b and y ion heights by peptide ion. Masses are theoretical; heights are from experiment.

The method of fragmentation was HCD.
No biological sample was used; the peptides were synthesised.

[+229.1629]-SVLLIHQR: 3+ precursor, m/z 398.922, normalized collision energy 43
175.119 38 y(1)
220.622 16 y(3)^2
277.164 1 y(4)^2
303.178 24 y(2)
317.202 67 b(1)
416.271 100 b(2)
440.236 33 y(3)
529.355 48 b(3)
553.320 12 y(4)
642.439 5 b(4)
666.405 3 y(5)

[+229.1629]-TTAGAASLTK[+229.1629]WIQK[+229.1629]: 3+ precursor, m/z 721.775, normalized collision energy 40
331.218 43 b(1)
376.276 100 y(1)
432.266 28 b(2)
503.303 23 b(3)
504.334 69 y(2)
560.324 25 b(4)
580.881 11 y(5)^2
617.418 51 y(3)
631.361 38 b(5)
680.914 37 b(10)^2
687.947 6 y(7)^2
702.398 32 b(6)
731.463 10 y(8)^2
766.982 8 y(9)^2
773.953 25 b(11)^2
789.430 37 b(7)
802.500 7 y(10)^2
803.498 50 y(4)
830.495 18 b(12)^2
831.011 24 y(11)^2
866.530 11 y(12)^2
894.525 12 b(13)^2
902.514 17 b(8)
917.054 15 y(13)^2
1160.756 9 y(5)
1261.803 10 y(6)
1360.820 4 b(10)
1374.887 6 y(7)
1461.919 5 y(8)
1532.956 4 y(9)
1661.015 3 y(11)

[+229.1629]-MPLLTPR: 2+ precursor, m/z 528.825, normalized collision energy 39
175.119 22 y(1)
272.172 26 y(2)
348.724 3 y(6)^2
361.211 98 b(1)
373.219 5 y(3)
458.263 8 b(2)
486.303 7 y(4)
571.348 54 b(3)
599.388 6 y(5)
684.432 47 b(4)
696.440 100 y(6)
785.479 28 b(5)

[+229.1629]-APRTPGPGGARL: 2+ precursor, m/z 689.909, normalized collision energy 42
132.102 2 y(1)
288.203 8 y(2)
301.207 100 b(1)
359.240 4 y(3)
398.260 3 b(2)
416.262 3 y(4)
482.282 6 b(8)^2
510.793 4 b(9)^2
539.809 25 y(11)^2
546.312 13 b(10)^2
554.361 14 b(3)
570.336 9 y(6)
624.362 55 b(11)^2
655.409 9 b(4)
724.410 48 y(8)
809.483 8 b(6)
825.458 17 y(9)
1078.612 8 y(11)
1091.616 20 b(10)

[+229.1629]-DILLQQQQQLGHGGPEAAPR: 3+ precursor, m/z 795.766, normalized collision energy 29
175.119 8 y(1)
272.172 23 y(2)
343.209 12 y(3)
345.197 18 b(1)
414.246 27 y(4)
446.225 35 y(9)^2
458.281 26 b(2)
474.736 14 y(10)^2
531.278 10 y(11)^2
571.365 72 b(3)
595.307 4 y(12)^2
640.341 18 y(6)
659.337 4 y(13)^2
684.449 83 b(4)
697.363 29 y(7)
723.366 3 y(14)^2
754.384 100 y(8)
787.395 4 y(15)^2
812.508 73 b(5)
816.457 13 b(12)^2
844.968 12 b(13)^2
851.424 2 y(16)^2
873.478 10 b(14)^2
891.443 34 y(9)
907.966 4 y(17)^2
940.567 41 b(6)
948.465 95 y(10)
964.508 3 y(18)^2
986.526 15 b(16)^2
1021.051 3 y(19)^2
1022.045 13 b(17)^2
1057.563 13 b(18)^2
1061.549 44 y(11)
1068.625 28 b(7)
1106.090 2 b(19)^2
1189.607 27 y(12)
1196.684 16 b(8)
1317.666 16 y(13)
1324.742 11 b(9)
1437.826 8 b(10)
1445.724 7 y(14)
1494.848 12 b(11)
1573.783 3 y(15)
1701.842 1 y(16)

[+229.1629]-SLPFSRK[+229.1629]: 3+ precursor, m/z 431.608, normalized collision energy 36
266.692 2 y(2)^2
310.208 3 y(3)^2
317.202 23 b(1)
376.276 31 y(1)
383.742 1 y(4)^2
430.286 100 b(2)
432.269 57 y(5)^2
459.274 10 b(6)^2
488.811 6 y(6)^2
527.339 2 b(3)
674.407 12 b(4)
761.440 5 b(5)
863.530 6 y(5)

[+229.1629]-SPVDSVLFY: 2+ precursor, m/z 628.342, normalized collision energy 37
182.081 9 y(1)
317.202 12 b(1)
329.150 19 y(2)
513.323 11 b(3)
628.334 58 y(5)
715.382 91 b(5)
814.451 100 b(6)
927.535 40 b(7)

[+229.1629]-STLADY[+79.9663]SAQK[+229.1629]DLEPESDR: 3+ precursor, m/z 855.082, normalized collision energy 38
175.119 87 y(1)
290.146 6 y(2)
317.202 22 b(1)
377.178 34 y(3)
418.250 29 b(2)
506.221 3 y(4)
531.334 29 b(3)
602.371 19 b(4)
603.273 100 y(5)
659.346 13 y(9)^2
717.398 57 b(5)
723.375 8 y(10)^2
732.316 13 y(6)
758.894 8 y(11)^2
802.410 18 y(12)^2
845.400 58 y(7)
859.924 42 b(11)^2
916.466 10 b(12)^2
923.925 18 y(13)^2
960.428 19 y(8)
980.987 33 b(13)^2
1016.957 7 y(15)^2
1047.460 4 b(7)
1073.499 3 y(16)^2
1094.035 3 b(15)^2
1118.497 6 b(8)
1124.023 5 y(17)^2
1137.551 3 b(16)^2
1195.064 16 b(17)^2
1246.555 4 b(9)
1317.685 2 y(9)

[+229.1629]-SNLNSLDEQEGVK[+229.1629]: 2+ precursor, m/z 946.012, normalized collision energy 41
317.202 55 b(1)
376.276 95 y(1)
431.245 100 b(2)
475.344 18 y(2)
532.366 62 y(3)
544.329 43 b(3)
617.330 1 y(9)^2
658.372 61 b(4)
661.408 23 y(4)
745.404 41 b(5)
789.467 11 y(5)
858.488 13 b(6)
918.509 18 y(6)
973.515 47 b(7)
1033.536 9 y(7)
1102.558 15 b(8)
1146.620 4 y(8)
1230.616 7 b(9)
1233.652 5 y(9)
1347.695 2 y(10)
1359.659 4 b(10)
1416.680 4 b(11)
1515.749 1 b(12)

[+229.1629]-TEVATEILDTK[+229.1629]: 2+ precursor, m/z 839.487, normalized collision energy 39
331.218 22 b(1)
376.276 26 y(1)
460.260 70 b(2)
477.323 100 y(2)
559.329 39 b(3)
560.327 5 y(8)^2
592.350 22 y(3)
630.366 31 b(4)
705.434 19 y(4)
731.414 16 b(5)
818.518 12 y(5)
860.456 40 b(6)
947.561 7 y(6)
973.540 20 b(7)
1048.609 10 y(7)
1086.624 8 b(8)
1119.646 12 y(8)
1201.651 20 b(9)
1218.714 6 y(9)
1302.699 2 b(10)
1347.757 4 y(10)